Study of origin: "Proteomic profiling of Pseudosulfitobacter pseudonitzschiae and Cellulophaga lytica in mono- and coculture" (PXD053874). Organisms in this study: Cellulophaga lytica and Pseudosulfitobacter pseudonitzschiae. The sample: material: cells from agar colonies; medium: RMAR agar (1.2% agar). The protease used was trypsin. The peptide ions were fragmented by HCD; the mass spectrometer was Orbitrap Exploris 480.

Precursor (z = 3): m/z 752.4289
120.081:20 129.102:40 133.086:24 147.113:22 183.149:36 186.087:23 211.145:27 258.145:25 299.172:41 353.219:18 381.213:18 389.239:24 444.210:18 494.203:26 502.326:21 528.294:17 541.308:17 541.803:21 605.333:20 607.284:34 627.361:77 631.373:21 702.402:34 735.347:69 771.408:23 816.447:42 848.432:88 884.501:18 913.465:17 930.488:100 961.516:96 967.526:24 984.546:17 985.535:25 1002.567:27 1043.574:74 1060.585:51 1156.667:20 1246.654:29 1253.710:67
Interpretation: QGIVFKDITPLLNNAEILEK
Confidence: 99%
Modified residues: none; Molecular formula: C103H171N25O31; Bond coverage: 12 of 19; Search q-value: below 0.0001; Source protein: Adenine phosphoribosyltransferase (apt, F0RH06); Residues: 16-35; Neutral mass: 2254.265 Da; Order not fixed by the main ion series: Q1-G2, V4-T9, L18-E19
Assignments:
147.113	y1
389.239	y3
502.326	y4
631.373	y5
702.402	y6
816.447	y7
930.488	y8
1043.574	y9
1156.667	y10
1253.710	y11
627.361	y11²⁺
186.087	b2
299.172	b3
1002.567	b9
129.102	y1-H2O
258.145	y2-H2O
913.465	y8-NH3
381.213	b4-NH3
771.408	b7-NH3
984.546	b9-H2O
985.535	b9-NH3
541.308	b10-H2O²⁺
541.803	b10-NH3²⁺
183.149	int(PL-CO)
211.145	int(PL)
120.081	Imm-F